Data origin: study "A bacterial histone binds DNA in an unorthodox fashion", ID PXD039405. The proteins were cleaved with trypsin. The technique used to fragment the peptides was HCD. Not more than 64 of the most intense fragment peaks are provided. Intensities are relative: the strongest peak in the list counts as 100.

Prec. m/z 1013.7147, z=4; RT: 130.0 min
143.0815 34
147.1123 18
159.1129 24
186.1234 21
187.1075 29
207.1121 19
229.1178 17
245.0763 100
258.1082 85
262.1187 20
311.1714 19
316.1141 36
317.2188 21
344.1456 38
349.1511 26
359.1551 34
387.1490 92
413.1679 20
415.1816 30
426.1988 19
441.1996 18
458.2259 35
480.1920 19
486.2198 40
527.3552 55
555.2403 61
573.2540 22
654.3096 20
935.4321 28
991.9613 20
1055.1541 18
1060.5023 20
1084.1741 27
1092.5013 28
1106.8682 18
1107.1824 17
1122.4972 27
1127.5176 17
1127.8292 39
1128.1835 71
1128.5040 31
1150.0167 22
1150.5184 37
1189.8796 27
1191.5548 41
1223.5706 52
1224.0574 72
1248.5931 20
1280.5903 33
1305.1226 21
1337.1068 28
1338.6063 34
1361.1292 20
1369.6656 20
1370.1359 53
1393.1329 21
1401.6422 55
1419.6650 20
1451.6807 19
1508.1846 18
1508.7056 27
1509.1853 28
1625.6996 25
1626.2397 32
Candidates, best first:
1. AADEVSVMSFNVENLFDTTHDENRNDYTYM[+15.9949]PLAVK, probable
Modifications: oxidation on M30 | Chemical formula: C175H263N45O62S2 | Monoisotopic mass: 4050.8252 Da | Protein match: Endonuclease/exonuclease/phosphatase domain-containing protein (Bd2360, Q6MKM8) | Location: 37-71 | Protein's organism: Bdellovibrio bacteriovorus | Neutral mass: 4050.830 Da
Peak assignments:
143.0815,b(2)
147.1123,y(1)
159.1129,y(3)²⁺
258.1082,b(3)
316.1141,int. ADE
317.2188,y(3)
344.1456,int. DEV
349.1511,int. SFN
359.1551,a(4)
387.1490,b(4)
415.1816,int. ADEV
458.2259,a(5)
480.1920,int. MSFN
486.2198,b(5)
527.3552,y(5)
555.2403,b(6)-H2O
573.2540,b(6)
654.3096,b(7)-H2O
1060.5023,y(18)-CH4SO²⁺
1092.5013,y(18)²⁺
1127.5176,y(28)³⁺
1150.0167,y(19)²⁺
1150.5184,y(19)²⁺ 13C
1191.5548,y(20)-CH4SO²⁺
1223.5706,y(20)²⁺
1305.1226,y(22)-CH4SO²⁺
1337.1068,y(22)²⁺
1393.1329,y(23)-NH3²⁺
1401.6422,y(23)²⁺
1508.1846,y(25)²⁺